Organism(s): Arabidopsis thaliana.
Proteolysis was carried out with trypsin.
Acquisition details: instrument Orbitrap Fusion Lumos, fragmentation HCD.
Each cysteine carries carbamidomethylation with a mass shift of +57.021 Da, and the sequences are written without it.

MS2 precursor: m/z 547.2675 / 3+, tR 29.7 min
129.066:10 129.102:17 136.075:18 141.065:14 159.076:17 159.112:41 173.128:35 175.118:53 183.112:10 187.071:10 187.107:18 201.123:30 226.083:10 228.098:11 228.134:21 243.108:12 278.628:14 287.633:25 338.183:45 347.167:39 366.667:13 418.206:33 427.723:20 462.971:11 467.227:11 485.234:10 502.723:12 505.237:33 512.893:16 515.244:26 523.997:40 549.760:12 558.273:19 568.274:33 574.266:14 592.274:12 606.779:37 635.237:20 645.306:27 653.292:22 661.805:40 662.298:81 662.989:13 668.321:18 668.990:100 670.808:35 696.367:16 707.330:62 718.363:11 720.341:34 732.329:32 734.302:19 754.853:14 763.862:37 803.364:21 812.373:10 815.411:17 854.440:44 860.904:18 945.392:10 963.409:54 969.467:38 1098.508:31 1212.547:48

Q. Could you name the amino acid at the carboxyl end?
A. Arginine (R).

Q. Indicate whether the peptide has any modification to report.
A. The answer is no.

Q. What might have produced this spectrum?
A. ISVQNEDGTKTEYR - 99%

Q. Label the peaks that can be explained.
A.
175.118,y1
338.183,y2
467.227,y3
568.274,y4
696.367,y5
854.440,y7
427.723,y7^2
969.467,y8
485.234,y8^2
1098.508,y9
549.760,y9^2
1212.547,y10
606.779,y10^2
670.808,y11^2
720.341,y12^2
763.862,y13^2
201.123,b2
661.805,y11-H2O^2
662.298,y11-NH3^2
754.853,y13-H2O^2
183.112,b2-H2O
173.128,a2
141.065,int GT-H2O
159.076,int GT
159.112,int SV-CO
187.107,int SV
228.134,int VQ
243.108,int QN
136.075,immonium Y

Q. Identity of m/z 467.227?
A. m/z 467.227 is labelled y3, which refers to the last 3 residues (EYR), charge 1+.

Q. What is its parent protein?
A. rRNA 2'-O-methyltransferase fibrillarin 2 (FIB2, Q94AH9), residues 117 to 130; the same sequence is also encoded elsewhere (other genes: 1).